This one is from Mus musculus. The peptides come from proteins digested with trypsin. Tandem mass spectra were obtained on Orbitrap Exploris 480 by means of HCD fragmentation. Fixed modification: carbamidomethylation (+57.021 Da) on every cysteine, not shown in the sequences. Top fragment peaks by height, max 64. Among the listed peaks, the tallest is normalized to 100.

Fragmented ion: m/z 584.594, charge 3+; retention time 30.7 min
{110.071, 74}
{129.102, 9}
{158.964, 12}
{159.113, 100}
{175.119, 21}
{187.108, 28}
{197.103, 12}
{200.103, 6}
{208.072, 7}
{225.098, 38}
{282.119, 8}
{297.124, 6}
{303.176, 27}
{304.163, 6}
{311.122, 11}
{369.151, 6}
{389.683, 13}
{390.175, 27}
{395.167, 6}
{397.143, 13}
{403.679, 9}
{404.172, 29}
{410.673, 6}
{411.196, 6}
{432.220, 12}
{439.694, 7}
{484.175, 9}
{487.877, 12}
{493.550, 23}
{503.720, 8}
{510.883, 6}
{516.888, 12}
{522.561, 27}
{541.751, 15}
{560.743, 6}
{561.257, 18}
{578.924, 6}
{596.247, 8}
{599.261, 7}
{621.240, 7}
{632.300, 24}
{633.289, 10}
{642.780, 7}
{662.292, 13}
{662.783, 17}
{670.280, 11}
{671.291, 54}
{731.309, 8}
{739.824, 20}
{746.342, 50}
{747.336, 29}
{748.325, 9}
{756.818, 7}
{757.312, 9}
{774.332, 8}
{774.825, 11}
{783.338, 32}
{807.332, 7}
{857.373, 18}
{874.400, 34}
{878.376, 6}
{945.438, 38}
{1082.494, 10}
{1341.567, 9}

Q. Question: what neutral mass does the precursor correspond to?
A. Applying (m/z − 1.00728) × 3 yields 1750.760 Da.

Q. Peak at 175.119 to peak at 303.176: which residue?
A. Subtraction gives 128.057, which matches the residue mass of glutamine (Q) (128.059).

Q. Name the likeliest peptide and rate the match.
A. SVSHGSN[+0.9840]HAQNAEEQR
P(correct): 98%

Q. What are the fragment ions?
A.
m/z 110.071: imm H
m/z 159.113: a2+
m/z 175.119: y1+
m/z 187.108: b2+
m/z 197.103: int(SH-CO)
m/z 200.103: int(AQ)
m/z 225.098: int(SH)
m/z 282.119: int(SHG)
m/z 303.176: y2+
m/z 369.151: int(SHGS)
m/z 395.167: b8-H2O++
m/z 397.143: int(HGSN[+0.9840])
m/z 404.172: b8++
m/z 411.196: b4+
m/z 432.220: y3+
m/z 439.694: b9++
m/z 493.550: y13+++
m/z 503.720: b10++
m/z 522.561: y14+++
m/z 541.751: y9++
m/z 560.743: b11++
m/z 561.257: y4+
m/z 578.924: precursor-NH3+++
m/z 599.261: y10++
m/z 632.300: y5+
m/z 642.780: y11++
m/z 662.292: y12-H2O++
m/z 662.783: y12-NH3++
m/z 670.280: b7+
m/z 671.291: y12++
m/z 731.309: y13-NH3++
m/z 739.824: y13++
m/z 746.342: y6+
m/z 774.332: y14-H2O++
m/z 774.825: y14-NH3++
m/z 783.338: y14++
m/z 807.332: b8+
m/z 857.373: y7-NH3+
m/z 874.400: y7+
m/z 878.376: b9+
m/z 945.438: y8+
m/z 1082.494: y9+
m/z 1341.567: y12+